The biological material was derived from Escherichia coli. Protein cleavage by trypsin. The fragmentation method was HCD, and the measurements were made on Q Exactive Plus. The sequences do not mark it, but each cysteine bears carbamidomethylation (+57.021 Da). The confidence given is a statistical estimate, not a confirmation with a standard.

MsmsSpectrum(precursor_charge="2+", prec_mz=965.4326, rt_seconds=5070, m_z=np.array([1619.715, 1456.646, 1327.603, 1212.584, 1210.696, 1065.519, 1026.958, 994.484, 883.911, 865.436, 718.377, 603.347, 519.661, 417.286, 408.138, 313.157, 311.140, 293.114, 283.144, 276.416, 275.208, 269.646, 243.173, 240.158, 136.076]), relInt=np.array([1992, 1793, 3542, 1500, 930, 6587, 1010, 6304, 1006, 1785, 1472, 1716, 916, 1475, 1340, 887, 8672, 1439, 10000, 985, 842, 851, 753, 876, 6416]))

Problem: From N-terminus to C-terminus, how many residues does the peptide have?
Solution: Number of residues: 16.

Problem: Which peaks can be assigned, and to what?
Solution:
275.208: y_2 +KK
417.286: y_4 +AA
603.347: y_6 +AD
718.377: y_7 +D
865.436: y_8 +F
994.484: y_9 +E
1065.519: y_10 +A
1212.584: y_11 +F
1327.603: y_12 +D
1456.646: y_13 +E
1619.715: y_14 +Y
883.911: y_15(2+) +F
311.140: b_2 +YF
283.144: a_2
293.114: int(YE)
408.138: int(YED)
136.076: imm. Y

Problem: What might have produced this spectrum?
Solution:
1. YFYEDFAEFDADAAKK [almost certain]

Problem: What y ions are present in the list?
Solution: y2, y4, y6, y7, y8, y9, y10, y11, y12, y13, y14 and y15.